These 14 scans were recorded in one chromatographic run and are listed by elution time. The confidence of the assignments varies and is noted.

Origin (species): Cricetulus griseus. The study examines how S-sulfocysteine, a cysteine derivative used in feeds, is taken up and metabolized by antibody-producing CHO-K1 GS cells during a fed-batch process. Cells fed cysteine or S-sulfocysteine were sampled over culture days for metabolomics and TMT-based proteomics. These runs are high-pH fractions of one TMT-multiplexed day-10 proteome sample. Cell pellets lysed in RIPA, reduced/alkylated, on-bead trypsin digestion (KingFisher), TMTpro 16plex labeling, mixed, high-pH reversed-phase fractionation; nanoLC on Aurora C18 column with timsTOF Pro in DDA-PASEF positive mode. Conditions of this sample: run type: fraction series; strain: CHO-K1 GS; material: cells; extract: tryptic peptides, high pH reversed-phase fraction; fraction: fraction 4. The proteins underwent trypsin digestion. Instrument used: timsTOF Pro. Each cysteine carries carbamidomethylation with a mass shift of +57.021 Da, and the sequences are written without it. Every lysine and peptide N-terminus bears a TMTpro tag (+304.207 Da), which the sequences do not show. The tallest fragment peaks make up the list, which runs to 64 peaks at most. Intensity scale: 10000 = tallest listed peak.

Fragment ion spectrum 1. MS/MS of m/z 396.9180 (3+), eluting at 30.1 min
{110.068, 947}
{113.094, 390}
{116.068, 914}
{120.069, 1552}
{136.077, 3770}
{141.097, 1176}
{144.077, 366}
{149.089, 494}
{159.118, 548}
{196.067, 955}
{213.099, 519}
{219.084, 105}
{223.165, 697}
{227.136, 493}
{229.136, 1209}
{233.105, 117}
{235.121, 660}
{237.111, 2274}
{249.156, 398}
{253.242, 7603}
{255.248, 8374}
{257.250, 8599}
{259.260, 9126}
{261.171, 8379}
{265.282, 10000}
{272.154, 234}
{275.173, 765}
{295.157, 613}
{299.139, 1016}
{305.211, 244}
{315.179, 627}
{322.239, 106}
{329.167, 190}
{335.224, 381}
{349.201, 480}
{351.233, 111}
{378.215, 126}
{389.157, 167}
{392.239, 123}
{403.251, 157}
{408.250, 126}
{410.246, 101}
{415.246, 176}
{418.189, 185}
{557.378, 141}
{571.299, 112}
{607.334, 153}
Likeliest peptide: not identified

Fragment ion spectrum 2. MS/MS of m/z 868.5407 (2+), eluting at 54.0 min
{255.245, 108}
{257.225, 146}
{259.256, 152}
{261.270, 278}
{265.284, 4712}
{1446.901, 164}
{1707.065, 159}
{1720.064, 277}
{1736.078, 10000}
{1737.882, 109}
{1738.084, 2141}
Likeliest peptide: no confident match

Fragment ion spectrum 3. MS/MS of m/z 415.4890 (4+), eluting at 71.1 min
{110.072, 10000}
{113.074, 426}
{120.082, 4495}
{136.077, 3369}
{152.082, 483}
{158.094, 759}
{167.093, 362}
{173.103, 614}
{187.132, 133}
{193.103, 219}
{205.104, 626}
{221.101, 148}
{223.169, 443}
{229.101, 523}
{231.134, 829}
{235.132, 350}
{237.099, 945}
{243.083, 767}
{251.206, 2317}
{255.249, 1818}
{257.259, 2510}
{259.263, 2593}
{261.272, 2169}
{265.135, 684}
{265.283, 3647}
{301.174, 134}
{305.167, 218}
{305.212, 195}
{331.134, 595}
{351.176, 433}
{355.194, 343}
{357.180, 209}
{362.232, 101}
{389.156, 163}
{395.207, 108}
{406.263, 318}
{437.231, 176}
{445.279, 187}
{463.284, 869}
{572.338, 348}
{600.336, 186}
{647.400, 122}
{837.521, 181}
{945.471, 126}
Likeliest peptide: unassigned

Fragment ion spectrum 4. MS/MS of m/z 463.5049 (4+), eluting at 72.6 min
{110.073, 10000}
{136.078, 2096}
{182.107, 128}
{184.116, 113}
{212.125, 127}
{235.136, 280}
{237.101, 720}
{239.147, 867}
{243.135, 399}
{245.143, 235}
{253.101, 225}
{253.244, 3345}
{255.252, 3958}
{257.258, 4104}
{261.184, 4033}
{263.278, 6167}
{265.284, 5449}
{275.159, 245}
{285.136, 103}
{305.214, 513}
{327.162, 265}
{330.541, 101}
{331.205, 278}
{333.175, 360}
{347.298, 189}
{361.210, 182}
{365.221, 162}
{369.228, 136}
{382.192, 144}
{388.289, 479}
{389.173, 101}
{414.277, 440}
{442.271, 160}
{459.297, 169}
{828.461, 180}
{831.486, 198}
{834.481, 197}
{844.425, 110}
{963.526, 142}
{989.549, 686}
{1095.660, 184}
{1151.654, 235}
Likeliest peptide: no confident match

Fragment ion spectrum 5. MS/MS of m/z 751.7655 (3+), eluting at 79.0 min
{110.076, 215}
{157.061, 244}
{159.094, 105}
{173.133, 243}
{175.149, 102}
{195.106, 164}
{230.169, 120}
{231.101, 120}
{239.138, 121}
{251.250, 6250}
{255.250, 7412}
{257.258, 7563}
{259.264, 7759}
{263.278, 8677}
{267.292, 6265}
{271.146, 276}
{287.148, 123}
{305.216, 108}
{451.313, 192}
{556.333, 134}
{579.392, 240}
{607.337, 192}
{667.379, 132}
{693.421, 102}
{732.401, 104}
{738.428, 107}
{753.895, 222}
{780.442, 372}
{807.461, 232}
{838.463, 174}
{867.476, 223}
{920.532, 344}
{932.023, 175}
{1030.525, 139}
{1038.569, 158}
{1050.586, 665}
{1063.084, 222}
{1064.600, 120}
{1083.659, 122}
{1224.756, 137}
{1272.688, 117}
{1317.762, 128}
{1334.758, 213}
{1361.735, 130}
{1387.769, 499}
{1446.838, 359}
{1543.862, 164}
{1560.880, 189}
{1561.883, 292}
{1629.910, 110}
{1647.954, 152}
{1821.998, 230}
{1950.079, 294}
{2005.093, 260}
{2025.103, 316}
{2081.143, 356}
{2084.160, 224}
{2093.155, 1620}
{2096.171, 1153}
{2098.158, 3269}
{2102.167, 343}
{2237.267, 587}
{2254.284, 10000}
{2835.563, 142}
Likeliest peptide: DQRYPRNVINNQK
Confidence: 0.30
Other possibilities: none close
Matched peaks:
{110.076, 215} [?]
{157.061, 244} [?]
{159.094, 105} [?]
{173.133, 243} [?]
{175.149, 102} [?]
{195.106, 164} [?]
{230.169, 120} [?]
{231.101, 120} [?]
{239.138, 121} [?]
{251.250, 6250} [?]
{255.250, 7412} [?]
{257.258, 7563} [?]
{259.264, 7759} [?]
{263.278, 8677} [?]
{267.292, 6265} [?]
{271.146, 276} [?]
{287.148, 123} [?]
{305.216, 108} [whole tag]
{451.313, 192} [y1]
{556.333, 134} [?]
{579.392, 240} [y2]
{607.337, 192} [?]
{667.379, 132} [b8++]
{693.421, 102} [y3]
{732.401, 104} [?]
{738.428, 107} [?]
{753.895, 222} [?]
{780.442, 372} [?]
{807.461, 232} [y4]
{838.463, 174} [?]
{867.476, 223} [b4]
{920.532, 344} [y5]
{932.023, 175} [?]
{1030.525, 139} [?]
{1038.569, 158} [?]
{1050.586, 665} [?]
{1063.084, 222} [?]
{1064.600, 120} [?]
{1083.659, 122} [?]
{1224.756, 137} [?]
{1272.688, 117} [?]
{1317.762, 128} [?]
{1334.758, 213} [?]
{1361.735, 130} [?]
{1387.769, 499} [?]
{1446.838, 359} [b9]
{1543.862, 164} [b10-NH3]
{1560.880, 189} [b10]
{1561.883, 292} [b10 13C]
{1629.910, 110} [?]
{1647.954, 152} [?]
{1821.998, 230} [?]
{1950.079, 294} [?]
{2005.093, 260} [?]
{2025.103, 316} [?]
{2081.143, 356} [?]
{2084.160, 224} [?]
{2093.155, 1620} [?]
{2096.171, 1153} [?]
{2098.158, 3269} [?]
{2102.167, 343} [?]
{2237.267, 587} [?]
{2254.284, 10000} [?]
{2835.563, 142} [?]

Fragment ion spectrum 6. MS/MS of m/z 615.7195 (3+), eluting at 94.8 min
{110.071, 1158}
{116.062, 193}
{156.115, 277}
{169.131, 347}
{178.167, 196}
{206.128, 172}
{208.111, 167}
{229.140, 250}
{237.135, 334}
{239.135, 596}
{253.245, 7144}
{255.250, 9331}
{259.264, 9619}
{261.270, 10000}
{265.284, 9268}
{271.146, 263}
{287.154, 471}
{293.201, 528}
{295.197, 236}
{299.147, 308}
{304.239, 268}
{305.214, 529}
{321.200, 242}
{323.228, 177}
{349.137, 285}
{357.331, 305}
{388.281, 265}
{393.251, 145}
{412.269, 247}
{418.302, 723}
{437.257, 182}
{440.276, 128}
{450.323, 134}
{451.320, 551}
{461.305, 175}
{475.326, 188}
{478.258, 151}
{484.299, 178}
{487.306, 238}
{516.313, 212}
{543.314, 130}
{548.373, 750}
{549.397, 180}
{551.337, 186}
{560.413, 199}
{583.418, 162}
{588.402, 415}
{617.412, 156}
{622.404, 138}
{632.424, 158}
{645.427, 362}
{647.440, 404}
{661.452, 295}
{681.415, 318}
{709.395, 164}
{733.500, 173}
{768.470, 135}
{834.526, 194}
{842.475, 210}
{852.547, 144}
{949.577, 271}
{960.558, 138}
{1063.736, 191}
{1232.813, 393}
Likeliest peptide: IITTTNLHPVK
Confidence: 0.30
Other possibilities: none close
Matched peaks:
{110.071, 1158} [H immonium]
{116.062, 193} [?]
{156.115, 277} [?]
{169.131, 347} [?]
{178.167, 196} [?]
{206.128, 172} [?]
{208.111, 167} [?]
{229.140, 250} [?]
{237.135, 334} [?]
{239.135, 596} [?]
{253.245, 7144} [?]
{255.250, 9331} [?]
{259.264, 9619} [?]
{261.270, 10000} [?]
{265.284, 9268} [?]
{271.146, 263} [?]
{287.154, 471} [?]
{293.201, 528} [?]
{295.197, 236} [?]
{299.147, 308} [?]
{304.239, 268} [?]
{305.214, 529} [whole tag]
{321.200, 242} [?]
{323.228, 177} [?]
{349.137, 285} [?]
{357.331, 305} [?]
{388.281, 265} [?]
{393.251, 145} [?]
{412.269, 247} [?]
{418.302, 723} [b1]
{437.257, 182} [?]
{440.276, 128} [?]
{450.323, 134} [?]
{451.320, 551} [y1]
{461.305, 175} [?]
{475.326, 188} [?]
{478.258, 151} [?]
{484.299, 178} [?]
{487.306, 238} [?]
{516.313, 212} [?]
{543.314, 130} [?]
{548.373, 750} [?]
{549.397, 180} [?]
{551.337, 186} [?]
{560.413, 199} [?]
{583.418, 162} [?]
{588.402, 415} [?]
{617.412, 156} [?]
{622.404, 138} [?]
{632.424, 158} [b3]
{645.427, 362} [?]
{647.440, 404} [y3]
{661.452, 295} [?]
{681.415, 318} [?]
{709.395, 164} [?]
{733.500, 173} [?]
{768.470, 135} [?]
{834.526, 194} [b5]
{842.475, 210} [?]
{852.547, 144} [?]
{949.577, 271} [?]
{960.558, 138} [?]
{1063.736, 191} [?]
{1232.813, 393} [?]

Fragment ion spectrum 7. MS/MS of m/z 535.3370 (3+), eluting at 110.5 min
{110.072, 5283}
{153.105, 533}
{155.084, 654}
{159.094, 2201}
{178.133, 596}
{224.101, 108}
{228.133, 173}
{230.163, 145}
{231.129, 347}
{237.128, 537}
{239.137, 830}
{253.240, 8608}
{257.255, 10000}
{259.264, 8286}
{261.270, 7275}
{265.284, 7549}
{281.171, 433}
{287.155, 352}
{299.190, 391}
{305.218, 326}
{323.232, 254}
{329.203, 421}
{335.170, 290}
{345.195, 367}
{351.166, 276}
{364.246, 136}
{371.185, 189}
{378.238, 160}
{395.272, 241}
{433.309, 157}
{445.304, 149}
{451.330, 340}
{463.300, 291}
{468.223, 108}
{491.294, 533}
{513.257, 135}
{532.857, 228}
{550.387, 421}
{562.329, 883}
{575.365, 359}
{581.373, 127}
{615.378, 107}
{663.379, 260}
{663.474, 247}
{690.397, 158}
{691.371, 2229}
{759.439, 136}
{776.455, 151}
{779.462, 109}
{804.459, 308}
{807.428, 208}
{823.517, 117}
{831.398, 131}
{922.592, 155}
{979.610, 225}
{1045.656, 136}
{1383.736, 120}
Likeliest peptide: WAEIHLVK
Confidence: 0.70
Other possibilities: none close
Matched peaks:
{110.072, 5283} [H immonium]
{153.105, 533} [?]
{155.084, 654} [?]
{159.094, 2201} [W immonium]
{178.133, 596} [?]
{224.101, 108} [?]
{228.133, 173} [?]
{230.163, 145} [?]
{231.129, 347} [?]
{237.128, 537} [?]
{239.137, 830} [?]
{253.240, 8608} [?]
{257.255, 10000} [?]
{259.264, 8286} [?]
{261.270, 7275} [?]
{265.284, 7549} [?]
{281.171, 433} [?]
{287.155, 352} [?]
{299.190, 391} [?]
{305.218, 326} [?]
{323.232, 254} [?]
{329.203, 421} [?]
{335.170, 290} [?]
{345.195, 367} [?]
{351.166, 276} [?]
{364.246, 136} [?]
{371.185, 189} [?]
{378.238, 160} [?]
{395.272, 241} [?]
{433.309, 157} [y1-H2O]
{445.304, 149} [?]
{451.330, 340} [?]
{463.300, 291} [a1]
{468.223, 108} [?]
{491.294, 533} [b1]
{513.257, 135} [?]
{532.857, 228} [?]
{550.387, 421} [y2]
{562.329, 883} [b2]
{575.365, 359} [?]
{581.373, 127} [?]
{615.378, 107} [?]
{663.379, 260} [a3]
{663.474, 247} [y3]
{690.397, 158} [?]
{691.371, 2229} [b3]
{759.439, 136} [?]
{776.455, 151} [?]
{779.462, 109} [?]
{804.459, 308} [b4]
{807.428, 208} [?]
{823.517, 117} [?]
{831.398, 131} [?]
{922.592, 155} [?]
{979.610, 225} [?]
{1045.656, 136} [?]
{1383.736, 120} [?]

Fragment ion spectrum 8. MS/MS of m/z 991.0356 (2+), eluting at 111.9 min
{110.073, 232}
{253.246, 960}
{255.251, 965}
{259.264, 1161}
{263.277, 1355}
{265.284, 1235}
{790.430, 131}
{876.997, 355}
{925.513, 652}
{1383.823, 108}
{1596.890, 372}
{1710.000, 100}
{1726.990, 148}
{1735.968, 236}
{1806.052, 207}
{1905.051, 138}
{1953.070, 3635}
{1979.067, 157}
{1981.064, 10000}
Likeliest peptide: none found

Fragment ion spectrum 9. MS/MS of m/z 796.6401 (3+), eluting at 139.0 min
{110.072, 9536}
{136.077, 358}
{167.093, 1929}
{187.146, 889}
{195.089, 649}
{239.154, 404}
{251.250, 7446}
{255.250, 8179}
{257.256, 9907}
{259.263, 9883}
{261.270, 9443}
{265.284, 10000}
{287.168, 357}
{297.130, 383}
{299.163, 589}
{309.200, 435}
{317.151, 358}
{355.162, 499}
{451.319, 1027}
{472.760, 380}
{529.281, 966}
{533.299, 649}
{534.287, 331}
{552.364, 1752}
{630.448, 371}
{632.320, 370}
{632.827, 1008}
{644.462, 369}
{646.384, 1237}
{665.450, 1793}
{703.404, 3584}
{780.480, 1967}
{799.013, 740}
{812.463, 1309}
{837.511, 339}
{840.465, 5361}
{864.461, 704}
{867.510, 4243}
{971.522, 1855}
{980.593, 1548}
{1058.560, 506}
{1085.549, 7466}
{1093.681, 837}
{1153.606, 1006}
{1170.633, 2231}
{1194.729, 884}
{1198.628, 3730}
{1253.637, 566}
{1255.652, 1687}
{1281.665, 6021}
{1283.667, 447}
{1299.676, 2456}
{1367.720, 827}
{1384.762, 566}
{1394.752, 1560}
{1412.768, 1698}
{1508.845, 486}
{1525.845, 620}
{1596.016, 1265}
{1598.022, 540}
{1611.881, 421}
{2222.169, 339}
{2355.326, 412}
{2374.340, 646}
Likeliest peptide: no reliable match

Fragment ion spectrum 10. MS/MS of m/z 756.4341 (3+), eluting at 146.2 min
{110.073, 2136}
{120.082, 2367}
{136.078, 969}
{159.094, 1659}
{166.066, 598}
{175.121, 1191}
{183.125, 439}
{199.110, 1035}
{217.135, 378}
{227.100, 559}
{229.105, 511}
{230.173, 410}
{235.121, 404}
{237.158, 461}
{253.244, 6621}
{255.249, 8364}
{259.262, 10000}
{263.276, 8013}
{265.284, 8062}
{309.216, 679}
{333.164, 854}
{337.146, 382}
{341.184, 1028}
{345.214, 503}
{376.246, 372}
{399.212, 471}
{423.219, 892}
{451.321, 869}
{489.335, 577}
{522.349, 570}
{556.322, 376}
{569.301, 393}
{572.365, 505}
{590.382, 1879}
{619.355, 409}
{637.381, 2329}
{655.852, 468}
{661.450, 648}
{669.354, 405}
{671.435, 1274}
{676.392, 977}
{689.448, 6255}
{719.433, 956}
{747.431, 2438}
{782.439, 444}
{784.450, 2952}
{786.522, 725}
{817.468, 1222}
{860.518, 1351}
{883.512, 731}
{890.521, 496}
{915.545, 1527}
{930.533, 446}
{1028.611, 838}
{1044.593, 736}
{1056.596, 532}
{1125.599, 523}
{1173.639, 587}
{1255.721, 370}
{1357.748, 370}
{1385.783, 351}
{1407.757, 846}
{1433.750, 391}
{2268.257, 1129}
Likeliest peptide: GGLSGALPHENLPFWLVR
Confidence: 0.90
Other possibilities: none close
Error: +11.4 ppm; Matched intensity: 19%; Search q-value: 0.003
Matched peaks:
{110.073, 2136} [H immonium]
{120.082, 2367} [F immonium]
{136.078, 969} [?]
{159.094, 1659} [W immonium]
{166.066, 598} [?]
{175.121, 1191} [y1]
{183.125, 439} [?]
{199.110, 1035} [?]
{217.135, 378} [?]
{227.100, 559} [?]
{229.105, 511} [?]
{230.173, 410} [?]
{235.121, 404} [?]
{237.158, 461} [?]
{253.244, 6621} [?]
{255.249, 8364} [?]
{259.262, 10000} [?]
{263.276, 8013} [?]
{265.284, 8062} [?]
{309.216, 679} [?]
{333.164, 854} [?]
{337.146, 382} [?]
{341.184, 1028} [?]
{345.214, 503} [?]
{376.246, 372} [?]
{399.212, 471} [?]
{423.219, 892} [?]
{451.321, 869} [?]
{489.335, 577} [?]
{522.349, 570} [?]
{556.322, 376} [y4-NH3]
{569.301, 393} [?]
{572.365, 505} [?]
{590.382, 1879} [?]
{619.355, 409} [?]
{637.381, 2329} [?]
{655.852, 468} [y10++]
{661.450, 648} [?]
{669.354, 405} [b11++]
{671.435, 1274} [?]
{676.392, 977} [b5]
{689.448, 6255} [?]
{719.433, 956} [a6]
{747.431, 2438} [b6]
{782.439, 444} [?]
{784.450, 2952} [?]
{786.522, 725} [?]
{817.468, 1222} [y6]
{860.518, 1351} [b7]
{883.512, 731} [?]
{890.521, 496} [?]
{915.545, 1527} [?]
{930.533, 446} [?]
{1028.611, 838} [?]
{1044.593, 736} [y8]
{1056.596, 532} [?]
{1125.599, 523} [?]
{1173.639, 587} [y9]
{1255.721, 370} [?]
{1357.748, 370} [?]
{1385.783, 351} [?]
{1407.757, 846} [y11]
{1433.750, 391} [b12-NH3]
{2268.257, 1129} [?]
Looks chimeric with: ALTVPELTQQVFDAK/3 at m/z 756.78, with y1 451.321, b2 489.335, b3 590.382, y3 637.381, b4 689.448, y4 784.450, b6 915.545

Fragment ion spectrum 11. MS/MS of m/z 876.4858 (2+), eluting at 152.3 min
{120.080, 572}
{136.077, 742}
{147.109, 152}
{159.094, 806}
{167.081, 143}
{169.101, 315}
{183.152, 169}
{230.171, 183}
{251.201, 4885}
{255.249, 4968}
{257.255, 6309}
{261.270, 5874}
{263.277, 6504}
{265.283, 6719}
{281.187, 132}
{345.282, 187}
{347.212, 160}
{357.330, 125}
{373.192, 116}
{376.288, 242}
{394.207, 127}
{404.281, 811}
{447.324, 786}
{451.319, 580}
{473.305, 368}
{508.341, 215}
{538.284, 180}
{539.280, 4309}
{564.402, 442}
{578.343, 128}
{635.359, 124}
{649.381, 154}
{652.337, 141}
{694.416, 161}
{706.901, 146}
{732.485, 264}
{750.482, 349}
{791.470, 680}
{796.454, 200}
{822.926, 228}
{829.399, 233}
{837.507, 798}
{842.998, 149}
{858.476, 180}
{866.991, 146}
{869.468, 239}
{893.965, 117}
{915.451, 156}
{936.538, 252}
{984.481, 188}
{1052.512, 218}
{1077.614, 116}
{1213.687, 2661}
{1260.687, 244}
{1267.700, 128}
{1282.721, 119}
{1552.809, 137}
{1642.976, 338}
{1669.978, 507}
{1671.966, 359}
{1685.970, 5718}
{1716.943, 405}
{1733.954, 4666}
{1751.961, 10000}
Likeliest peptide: no peptide assigned

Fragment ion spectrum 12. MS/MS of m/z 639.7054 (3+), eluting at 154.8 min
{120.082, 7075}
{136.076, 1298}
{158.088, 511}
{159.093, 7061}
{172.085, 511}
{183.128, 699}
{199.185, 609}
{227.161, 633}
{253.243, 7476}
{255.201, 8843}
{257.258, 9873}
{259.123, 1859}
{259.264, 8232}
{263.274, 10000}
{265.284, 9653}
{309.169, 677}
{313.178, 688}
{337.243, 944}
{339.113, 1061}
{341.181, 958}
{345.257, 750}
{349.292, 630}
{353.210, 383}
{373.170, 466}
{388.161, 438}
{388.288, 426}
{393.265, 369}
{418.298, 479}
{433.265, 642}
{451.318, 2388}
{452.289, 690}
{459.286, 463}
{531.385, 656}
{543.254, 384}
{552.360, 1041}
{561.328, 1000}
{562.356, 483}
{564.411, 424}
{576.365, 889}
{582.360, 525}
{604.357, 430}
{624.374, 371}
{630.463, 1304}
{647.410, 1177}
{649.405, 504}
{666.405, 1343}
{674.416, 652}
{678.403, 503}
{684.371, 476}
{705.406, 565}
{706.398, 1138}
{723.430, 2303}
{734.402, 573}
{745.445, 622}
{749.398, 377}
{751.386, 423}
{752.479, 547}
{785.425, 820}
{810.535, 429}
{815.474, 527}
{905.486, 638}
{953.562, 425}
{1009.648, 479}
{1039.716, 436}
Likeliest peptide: QGALACFLSTIK
Confidence: 0.65
Other possibilities: none close
Matched peaks:
{120.082, 7075} [F immonium]
{136.076, 1298} [?]
{158.088, 511} [?]
{159.093, 7061} [?]
{172.085, 511} [?]
{183.128, 699} [?]
{199.185, 609} [?]
{227.161, 633} [?]
{253.243, 7476} [?]
{255.201, 8843} [?]
{257.258, 9873} [?]
{259.123, 1859} [?]
{259.264, 8232} [?]
{263.274, 10000} [?]
{265.284, 9653} [?]
{309.169, 677} [?]
{313.178, 688} [?]
{337.243, 944} [?]
{339.113, 1061} [?]
{341.181, 958} [?]
{345.257, 750} [?]
{349.292, 630} [?]
{353.210, 383} [?]
{373.170, 466} [?]
{388.161, 438} [?]
{388.288, 426} [?]
{393.265, 369} [?]
{418.298, 479} [?]
{433.265, 642} [b1]
{451.318, 2388} [y1]
{452.289, 690} [?]
{459.286, 463} [?]
{531.385, 656} [?]
{543.254, 384} [?]
{552.360, 1041} [?]
{561.328, 1000} [b3]
{562.356, 483} [?]
{564.411, 424} [y2]
{576.365, 889} [?]
{582.360, 525} [?]
{604.357, 430} [?]
{624.374, 371} [?]
{630.463, 1304} [?]
{647.410, 1177} [?]
{649.405, 504} [?]
{666.405, 1343} [?]
{674.416, 652} [b4]
{678.403, 503} [?]
{684.371, 476} [?]
{705.406, 565} [y10-H2O++]
{706.398, 1138} [?]
{723.430, 2303} [?]
{734.402, 573} [y11-NH3++]
{745.445, 622} [b5]
{749.398, 377} [?]
{751.386, 423} [?]
{752.479, 547} [y4]
{785.425, 820} [?]
{810.535, 429} [?]
{815.474, 527} [?]
{905.486, 638} [b6]
{953.562, 425} [?]
{1009.648, 479} [?]
{1039.716, 436} [?]

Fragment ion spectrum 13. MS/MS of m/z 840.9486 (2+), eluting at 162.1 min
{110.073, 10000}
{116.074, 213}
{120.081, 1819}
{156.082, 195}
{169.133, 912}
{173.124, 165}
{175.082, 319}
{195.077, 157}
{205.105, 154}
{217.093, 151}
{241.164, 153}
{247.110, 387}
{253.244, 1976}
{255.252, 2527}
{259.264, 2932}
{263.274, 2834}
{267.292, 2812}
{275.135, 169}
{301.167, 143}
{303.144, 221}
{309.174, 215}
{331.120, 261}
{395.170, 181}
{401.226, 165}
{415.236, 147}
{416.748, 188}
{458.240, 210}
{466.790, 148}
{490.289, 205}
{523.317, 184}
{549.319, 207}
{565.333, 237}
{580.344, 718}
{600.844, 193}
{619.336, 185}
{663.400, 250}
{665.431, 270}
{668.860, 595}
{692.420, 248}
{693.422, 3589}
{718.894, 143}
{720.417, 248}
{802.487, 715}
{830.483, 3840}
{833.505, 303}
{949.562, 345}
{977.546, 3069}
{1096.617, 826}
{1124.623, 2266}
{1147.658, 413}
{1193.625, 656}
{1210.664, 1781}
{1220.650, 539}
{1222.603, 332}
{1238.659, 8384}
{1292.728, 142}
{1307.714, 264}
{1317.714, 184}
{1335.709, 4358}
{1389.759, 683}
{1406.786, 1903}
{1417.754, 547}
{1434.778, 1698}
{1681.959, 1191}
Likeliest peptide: none found

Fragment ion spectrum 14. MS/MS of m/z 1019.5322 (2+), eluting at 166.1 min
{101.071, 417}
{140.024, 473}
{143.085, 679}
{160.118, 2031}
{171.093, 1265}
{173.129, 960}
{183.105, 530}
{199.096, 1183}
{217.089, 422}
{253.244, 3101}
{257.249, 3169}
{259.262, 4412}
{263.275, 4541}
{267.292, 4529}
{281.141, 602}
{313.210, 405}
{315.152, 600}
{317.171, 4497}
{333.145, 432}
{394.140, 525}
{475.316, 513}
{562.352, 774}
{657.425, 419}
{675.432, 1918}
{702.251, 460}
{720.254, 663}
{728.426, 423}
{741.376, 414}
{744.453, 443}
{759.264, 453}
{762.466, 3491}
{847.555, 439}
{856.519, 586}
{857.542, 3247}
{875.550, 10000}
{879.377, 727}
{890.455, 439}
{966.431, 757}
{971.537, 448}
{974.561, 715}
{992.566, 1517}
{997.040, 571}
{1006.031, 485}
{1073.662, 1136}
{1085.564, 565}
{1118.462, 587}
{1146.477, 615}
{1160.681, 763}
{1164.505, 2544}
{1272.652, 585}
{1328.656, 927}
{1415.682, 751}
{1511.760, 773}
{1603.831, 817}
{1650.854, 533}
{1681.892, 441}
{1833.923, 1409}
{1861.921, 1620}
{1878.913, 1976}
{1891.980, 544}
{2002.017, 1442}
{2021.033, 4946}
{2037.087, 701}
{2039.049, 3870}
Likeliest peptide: unidentified